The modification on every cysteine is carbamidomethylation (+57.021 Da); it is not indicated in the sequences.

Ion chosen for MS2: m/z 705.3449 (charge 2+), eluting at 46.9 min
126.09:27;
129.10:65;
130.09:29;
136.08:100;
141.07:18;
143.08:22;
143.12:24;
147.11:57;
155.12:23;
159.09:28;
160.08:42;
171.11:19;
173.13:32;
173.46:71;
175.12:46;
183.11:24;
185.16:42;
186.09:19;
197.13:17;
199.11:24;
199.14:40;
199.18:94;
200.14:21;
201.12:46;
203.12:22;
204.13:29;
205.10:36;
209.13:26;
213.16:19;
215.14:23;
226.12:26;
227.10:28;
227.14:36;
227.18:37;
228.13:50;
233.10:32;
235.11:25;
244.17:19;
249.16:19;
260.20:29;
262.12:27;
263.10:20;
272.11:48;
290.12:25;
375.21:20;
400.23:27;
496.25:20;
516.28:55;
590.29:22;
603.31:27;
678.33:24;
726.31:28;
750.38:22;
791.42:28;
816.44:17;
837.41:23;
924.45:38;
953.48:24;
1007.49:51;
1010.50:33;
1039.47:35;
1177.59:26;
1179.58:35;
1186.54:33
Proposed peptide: MTGLSELSTDDLK, near certain
Mods: none
Molecular formula: C58H100N14O24S
Monoisotopic mass: 1408.6756 Da
Error: -0.2 ppm
Cleavages seen: 7 of 12
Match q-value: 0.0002
Measured neutral mass: 1408.675 Da
Assignments: 129.10 y1-H2O, 130.09 y1-NH3, 147.11 y1, 205.10 a2, 233.10 b2, 260.20 y2, 262.12 a3, 272.11 b3-H2O, 290.12 b3, 678.33 y6, 791.42 y7, 1007.49 y9, 1177.59 y11

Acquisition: Protein cleavage by trypsin. Measured on Orbitrap Fusion (HCD).